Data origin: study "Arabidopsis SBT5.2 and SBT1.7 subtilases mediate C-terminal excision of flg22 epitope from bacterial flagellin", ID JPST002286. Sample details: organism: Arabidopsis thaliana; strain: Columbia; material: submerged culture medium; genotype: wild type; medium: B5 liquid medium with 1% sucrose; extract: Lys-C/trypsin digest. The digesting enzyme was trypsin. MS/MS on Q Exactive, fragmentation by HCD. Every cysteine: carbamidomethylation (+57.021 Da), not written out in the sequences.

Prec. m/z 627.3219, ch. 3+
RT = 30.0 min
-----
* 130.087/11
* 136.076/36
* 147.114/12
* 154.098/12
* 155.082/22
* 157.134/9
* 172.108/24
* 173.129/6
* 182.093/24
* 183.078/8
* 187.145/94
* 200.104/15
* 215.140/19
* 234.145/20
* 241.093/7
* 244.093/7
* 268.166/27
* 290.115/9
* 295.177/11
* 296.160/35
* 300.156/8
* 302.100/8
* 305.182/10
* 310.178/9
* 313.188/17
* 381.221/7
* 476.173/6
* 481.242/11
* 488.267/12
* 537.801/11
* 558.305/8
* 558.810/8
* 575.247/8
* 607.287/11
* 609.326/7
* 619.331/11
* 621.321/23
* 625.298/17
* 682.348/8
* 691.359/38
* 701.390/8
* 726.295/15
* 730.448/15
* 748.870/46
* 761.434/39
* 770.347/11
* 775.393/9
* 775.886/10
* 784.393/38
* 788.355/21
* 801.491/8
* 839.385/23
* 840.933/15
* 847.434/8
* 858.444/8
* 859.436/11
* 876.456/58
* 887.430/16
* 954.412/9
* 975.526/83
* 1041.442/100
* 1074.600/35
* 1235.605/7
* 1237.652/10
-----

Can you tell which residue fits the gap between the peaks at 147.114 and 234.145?
The gap is 87.031, which matches serine (S), residue mass 87.032.

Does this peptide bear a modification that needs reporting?
No modifications to list.

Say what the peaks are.
147.11 (y1); 234.15 (y2); 305.18 (y3); 761.43 (y7); 381.22 (y7++); 876.46 (y8); 975.53 (y9); 488.27 (y9++); 1074.60 (y10); 537.80 (y10++); 1237.65 (y11); 619.33 (y11++); 691.36 (y13++); 748.87 (y14++); 784.39 (y15++); 840.93 (y16++); 200.10 (b2); 313.19 (b3); 130.09 (y1-NH3); 858.44 (y8-H2O); 859.44 (y8-NH3); 682.35 (y13-H2O++); 775.39 (y15-H2O++); 775.89 (y15-NH3++); 182.09 (b2-H2O); 183.08 (b2-NH3); 295.18 (b3-H2O); 296.16 (b3-NH3); 481.24 (b5-H2O); 625.30 (b7-H2O); 788.36 (b8-H2O); 887.43 (b9-H2O); 172.11 (a2); 621.32 (parent-H2O+++); 244.09 (int ADG); 300.16 (int IAD); 136.08 (Imm-Y)

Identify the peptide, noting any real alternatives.
QAIADGSYVVDSNRVASK - 99%
Probably mixed in: TISDLGDEDYK, charge 2, m/z 628.29; its peaks: 215.14 (b2); 310.18 (y2); 726.30 (y6); 839.39 (y7); 954.41 (y8); 1041.44 (y9)